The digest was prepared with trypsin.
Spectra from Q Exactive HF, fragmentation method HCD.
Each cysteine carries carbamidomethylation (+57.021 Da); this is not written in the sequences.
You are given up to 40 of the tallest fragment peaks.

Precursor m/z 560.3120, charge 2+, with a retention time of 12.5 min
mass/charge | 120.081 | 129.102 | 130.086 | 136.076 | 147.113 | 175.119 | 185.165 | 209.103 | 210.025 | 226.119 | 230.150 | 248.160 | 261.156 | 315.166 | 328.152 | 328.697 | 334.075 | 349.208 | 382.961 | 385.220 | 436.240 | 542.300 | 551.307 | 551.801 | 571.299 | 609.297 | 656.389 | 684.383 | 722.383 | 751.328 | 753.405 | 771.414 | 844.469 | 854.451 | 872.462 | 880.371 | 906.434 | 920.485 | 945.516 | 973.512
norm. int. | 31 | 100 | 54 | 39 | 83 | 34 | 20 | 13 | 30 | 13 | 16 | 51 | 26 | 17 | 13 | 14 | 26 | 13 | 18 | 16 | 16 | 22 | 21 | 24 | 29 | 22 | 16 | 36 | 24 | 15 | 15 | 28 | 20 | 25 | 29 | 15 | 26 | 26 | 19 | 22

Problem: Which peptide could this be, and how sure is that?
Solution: RVEWLSTTK
Estimated probability: 0.99

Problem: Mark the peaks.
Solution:
y1: 147.113
y2: 248.160
y3: 349.208
y4: 436.240
b3: 385.220
b4: 571.299
b5: 684.383
b6: 771.414
b7: 872.462
b8: 973.512
y1-H2O: 129.102
y1-NH3: 130.086
y2-H2O: 230.150
b6-H2O: 753.405
b7-H2O: 854.451
a5: 656.389
a7: 844.469
a8: 945.516
parent-H2O²⁺: 551.307
parent-NH3²⁺: 551.801

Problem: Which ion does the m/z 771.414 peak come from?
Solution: The ion at m/z 771.414 is b6, corresponding to the first 6 residues (RVEWLS), charge 1+.

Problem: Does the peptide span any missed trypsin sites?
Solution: 1 missed: after R1.